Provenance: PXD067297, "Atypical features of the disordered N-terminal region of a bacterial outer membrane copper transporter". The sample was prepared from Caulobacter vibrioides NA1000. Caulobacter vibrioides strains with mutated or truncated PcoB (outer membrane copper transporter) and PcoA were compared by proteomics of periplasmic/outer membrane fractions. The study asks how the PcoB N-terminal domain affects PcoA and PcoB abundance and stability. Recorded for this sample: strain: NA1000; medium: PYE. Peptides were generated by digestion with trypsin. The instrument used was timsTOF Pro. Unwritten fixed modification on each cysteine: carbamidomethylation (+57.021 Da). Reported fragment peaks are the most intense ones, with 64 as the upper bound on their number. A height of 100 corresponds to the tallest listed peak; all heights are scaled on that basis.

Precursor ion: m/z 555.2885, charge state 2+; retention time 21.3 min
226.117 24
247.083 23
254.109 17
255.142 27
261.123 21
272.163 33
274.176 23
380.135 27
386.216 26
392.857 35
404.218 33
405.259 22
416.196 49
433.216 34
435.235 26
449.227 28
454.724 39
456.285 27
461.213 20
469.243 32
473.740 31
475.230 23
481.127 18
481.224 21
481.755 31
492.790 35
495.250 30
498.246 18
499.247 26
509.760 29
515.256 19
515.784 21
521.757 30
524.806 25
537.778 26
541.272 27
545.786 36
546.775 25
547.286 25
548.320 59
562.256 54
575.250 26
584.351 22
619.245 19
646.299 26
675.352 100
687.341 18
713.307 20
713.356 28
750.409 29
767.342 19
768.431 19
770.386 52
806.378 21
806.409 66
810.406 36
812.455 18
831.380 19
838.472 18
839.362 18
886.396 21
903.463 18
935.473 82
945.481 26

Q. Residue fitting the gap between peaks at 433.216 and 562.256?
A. A residue mass of 129.043, that of glutamate (E), matches the observed gap of 129.040.

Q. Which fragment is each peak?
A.
m/z 435.235: y3+
m/z 548.320: y4+
m/z 806.409: y6+
m/z 481.755: y7++
m/z 433.216: b3+
m/z 562.256: b4+
m/z 675.352: b5+
m/z 935.473: b7+
m/z 255.142: y2-NH3+
m/z 945.481: y7-NH3+
m/z 416.196: b3-NH3+
m/z 546.775: prec-NH3++

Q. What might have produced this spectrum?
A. {"FREEIYPR": "almost certain, 99%"}

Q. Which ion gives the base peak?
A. The peak at m/z 675.352 belongs to b5+, i.e. the first 5 residues (FREEI), charge 1+.

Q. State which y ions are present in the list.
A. y3, y4, y6 and y7.

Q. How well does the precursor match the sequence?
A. The m/z calculates to 555.2905, so the error is -3.7 ppm.

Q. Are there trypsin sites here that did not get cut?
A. 1, after R2.